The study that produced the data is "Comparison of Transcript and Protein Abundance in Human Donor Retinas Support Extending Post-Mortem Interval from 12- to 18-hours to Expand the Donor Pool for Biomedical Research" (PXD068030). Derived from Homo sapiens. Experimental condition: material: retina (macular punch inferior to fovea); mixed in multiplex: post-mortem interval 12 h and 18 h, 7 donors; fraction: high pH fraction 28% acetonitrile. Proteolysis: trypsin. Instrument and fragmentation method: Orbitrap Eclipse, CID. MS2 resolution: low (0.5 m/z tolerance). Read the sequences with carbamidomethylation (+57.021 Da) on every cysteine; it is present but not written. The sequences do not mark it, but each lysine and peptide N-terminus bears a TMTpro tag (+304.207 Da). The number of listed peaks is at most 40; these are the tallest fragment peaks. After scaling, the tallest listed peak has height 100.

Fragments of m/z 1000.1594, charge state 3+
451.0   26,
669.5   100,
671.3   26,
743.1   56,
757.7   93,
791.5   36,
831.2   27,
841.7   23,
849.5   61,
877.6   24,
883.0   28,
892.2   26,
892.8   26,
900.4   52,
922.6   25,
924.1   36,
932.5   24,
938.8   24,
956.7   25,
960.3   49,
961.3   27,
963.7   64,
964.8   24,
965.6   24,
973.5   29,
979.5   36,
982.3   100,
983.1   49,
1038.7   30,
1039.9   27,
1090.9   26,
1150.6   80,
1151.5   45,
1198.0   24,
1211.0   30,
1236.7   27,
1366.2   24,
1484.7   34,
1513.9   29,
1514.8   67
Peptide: no confident match
Precursor neutral mass: 2997.456 Da